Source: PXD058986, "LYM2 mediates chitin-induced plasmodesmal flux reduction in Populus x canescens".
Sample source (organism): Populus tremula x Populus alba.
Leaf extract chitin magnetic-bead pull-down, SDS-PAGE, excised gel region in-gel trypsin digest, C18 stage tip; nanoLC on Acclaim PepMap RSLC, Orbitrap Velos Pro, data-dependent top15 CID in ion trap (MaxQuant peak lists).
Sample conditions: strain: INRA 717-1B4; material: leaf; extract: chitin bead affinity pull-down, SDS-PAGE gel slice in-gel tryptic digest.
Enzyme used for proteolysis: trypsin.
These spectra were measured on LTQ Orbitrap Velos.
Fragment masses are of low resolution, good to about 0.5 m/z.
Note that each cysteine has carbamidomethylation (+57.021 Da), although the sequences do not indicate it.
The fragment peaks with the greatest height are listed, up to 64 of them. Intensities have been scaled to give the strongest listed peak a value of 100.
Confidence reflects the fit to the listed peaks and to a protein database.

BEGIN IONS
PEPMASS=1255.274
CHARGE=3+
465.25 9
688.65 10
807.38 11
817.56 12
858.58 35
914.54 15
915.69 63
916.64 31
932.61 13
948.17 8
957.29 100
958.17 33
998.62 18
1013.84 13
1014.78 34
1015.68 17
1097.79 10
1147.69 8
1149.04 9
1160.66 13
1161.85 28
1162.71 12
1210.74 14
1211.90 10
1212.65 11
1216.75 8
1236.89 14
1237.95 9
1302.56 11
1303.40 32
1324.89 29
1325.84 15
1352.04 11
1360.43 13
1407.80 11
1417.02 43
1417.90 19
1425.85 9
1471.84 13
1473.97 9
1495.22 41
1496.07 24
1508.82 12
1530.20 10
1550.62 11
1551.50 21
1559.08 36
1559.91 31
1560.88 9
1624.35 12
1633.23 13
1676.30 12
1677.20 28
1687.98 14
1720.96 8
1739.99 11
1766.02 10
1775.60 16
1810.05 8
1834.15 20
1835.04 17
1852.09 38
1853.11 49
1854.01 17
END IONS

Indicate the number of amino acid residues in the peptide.
Peptide length = 34 residues.

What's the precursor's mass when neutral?
3762.800 Da, obtained as 3 × (m/z − 1.00728).

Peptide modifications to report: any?
Yes. Present: oxidation on M24.

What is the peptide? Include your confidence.
EGVQSFQGVLDGKYDDLPEQSFYM(+15.99)VGGIEEVIAK
Est. probability: 99%
Lower-ranked matches: -

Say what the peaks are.
688.65 y6 | 858.58 y8 | 914.54 b9-H2O | 915.69 y9 | 916.64 y9 isotope | 932.61 b9 | 948.17 y17-H2O²⁺ | 957.29 y17²⁺ | 1013.84 y18²⁺ | 1014.78 y10 | 1015.68 y10 isotope | 1160.66 b11 or y31³⁺ | 1161.85 y11 | 1162.71 y11 isotope | 1302.56 b23²⁺ | 1324.89 y12 | 1325.84 y12 isotope | 1360.43 y24²⁺ | 1417.02 y25²⁺ | 1471.84 y13 | 1495.22 y27²⁺ | 1508.82 b14 | 1559.08 y28²⁺ or y14 | 1676.30 y30²⁺ | 1720.96 b16-H2O | 1739.99 y31²⁺ | 1852.09 b17 | 1853.11 b17 isotope

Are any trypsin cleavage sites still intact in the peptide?
It contains 1, located after K13.

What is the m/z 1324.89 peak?
The ion y12 accounts for m/z 1324.89: the last 12 residues (YMVGGIEEVIAK), charge 1+.